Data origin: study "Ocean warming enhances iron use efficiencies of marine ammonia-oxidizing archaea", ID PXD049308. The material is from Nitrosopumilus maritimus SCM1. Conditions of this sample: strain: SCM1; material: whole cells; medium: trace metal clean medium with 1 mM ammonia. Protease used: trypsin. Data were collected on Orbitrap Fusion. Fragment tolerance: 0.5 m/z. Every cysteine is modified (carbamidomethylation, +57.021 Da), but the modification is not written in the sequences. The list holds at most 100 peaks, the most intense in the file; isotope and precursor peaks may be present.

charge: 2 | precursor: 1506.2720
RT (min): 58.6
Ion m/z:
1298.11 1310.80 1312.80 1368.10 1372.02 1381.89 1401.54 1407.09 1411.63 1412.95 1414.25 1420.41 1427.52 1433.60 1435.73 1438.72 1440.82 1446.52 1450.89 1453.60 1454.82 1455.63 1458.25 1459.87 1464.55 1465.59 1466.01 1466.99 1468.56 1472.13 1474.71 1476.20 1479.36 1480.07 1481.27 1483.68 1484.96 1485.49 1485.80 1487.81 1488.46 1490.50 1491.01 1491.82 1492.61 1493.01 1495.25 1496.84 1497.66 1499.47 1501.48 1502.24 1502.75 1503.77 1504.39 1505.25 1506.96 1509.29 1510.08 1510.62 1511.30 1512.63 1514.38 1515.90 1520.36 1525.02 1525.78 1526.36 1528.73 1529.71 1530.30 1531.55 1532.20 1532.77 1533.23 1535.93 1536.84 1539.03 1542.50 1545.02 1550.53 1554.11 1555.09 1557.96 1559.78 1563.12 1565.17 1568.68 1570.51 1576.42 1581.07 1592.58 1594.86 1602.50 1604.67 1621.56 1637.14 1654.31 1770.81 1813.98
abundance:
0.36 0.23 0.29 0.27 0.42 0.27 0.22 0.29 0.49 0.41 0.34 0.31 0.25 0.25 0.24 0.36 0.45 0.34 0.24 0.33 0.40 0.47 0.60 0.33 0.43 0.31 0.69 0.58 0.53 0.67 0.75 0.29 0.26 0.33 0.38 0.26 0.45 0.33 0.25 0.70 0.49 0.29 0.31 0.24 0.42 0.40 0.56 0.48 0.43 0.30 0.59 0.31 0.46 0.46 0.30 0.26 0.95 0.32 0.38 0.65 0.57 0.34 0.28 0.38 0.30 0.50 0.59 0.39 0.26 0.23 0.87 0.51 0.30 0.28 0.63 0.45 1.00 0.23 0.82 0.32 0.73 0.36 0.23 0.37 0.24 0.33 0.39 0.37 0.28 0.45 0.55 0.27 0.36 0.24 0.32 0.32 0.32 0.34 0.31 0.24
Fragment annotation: 1310.80 (y12)
Proposed peptides: {"TAPDDVNVINPAFDMTPPELITGIITEK": "60%"}
Neutral mass: 3010.529 Da